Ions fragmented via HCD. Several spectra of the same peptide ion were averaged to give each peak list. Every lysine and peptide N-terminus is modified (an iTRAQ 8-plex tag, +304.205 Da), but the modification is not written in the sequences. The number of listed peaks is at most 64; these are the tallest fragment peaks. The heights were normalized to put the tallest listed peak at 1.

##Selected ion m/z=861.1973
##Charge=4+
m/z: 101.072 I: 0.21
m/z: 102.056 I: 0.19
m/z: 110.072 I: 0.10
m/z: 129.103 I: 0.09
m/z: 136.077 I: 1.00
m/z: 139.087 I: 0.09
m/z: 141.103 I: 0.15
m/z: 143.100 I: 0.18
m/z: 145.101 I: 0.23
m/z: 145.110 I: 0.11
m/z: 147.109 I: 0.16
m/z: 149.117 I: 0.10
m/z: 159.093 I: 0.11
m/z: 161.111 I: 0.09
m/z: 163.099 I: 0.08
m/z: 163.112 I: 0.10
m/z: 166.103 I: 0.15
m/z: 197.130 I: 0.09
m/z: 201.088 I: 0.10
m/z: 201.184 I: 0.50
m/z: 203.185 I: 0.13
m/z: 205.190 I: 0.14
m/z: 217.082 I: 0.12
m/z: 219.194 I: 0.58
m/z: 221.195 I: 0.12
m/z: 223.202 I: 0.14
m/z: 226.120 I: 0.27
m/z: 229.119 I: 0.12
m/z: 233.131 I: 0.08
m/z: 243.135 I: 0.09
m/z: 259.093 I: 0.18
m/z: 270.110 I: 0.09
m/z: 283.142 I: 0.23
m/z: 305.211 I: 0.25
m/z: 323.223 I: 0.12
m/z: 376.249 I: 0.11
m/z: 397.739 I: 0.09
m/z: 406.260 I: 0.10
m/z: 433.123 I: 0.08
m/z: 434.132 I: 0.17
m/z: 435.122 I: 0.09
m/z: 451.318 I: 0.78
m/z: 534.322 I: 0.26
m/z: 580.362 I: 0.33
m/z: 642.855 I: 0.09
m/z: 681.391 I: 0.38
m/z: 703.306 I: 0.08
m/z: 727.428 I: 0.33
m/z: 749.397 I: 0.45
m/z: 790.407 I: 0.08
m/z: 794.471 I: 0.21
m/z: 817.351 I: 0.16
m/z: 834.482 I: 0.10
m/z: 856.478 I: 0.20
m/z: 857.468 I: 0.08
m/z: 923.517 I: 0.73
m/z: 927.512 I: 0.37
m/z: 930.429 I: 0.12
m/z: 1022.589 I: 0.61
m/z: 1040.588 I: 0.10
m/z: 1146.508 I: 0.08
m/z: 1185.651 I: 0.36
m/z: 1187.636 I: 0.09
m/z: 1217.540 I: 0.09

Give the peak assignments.
451.32: y1; 580.36: y2; 727.43: y3; 856.48: y4; 927.51: y5; 1040.59: y6; 406.26: b1; 534.32: b2; 681.39: b3; 794.47: b4; 923.52: b5; 1022.59: b6; 1185.65: b7; 201.09: int(AE); 217.08: int(TD); 226.12: int(PQ); 229.12: int(EV); 243.14: int(LE); 283.14: int(PQG); 101.07: imm. Q; 102.06: imm. E; 136.08: imm. Y; 305.21: intact tag; 857.47: y4 M+1

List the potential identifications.
TQFLEVYPQGFSGENITDAIAEFEK (near certain)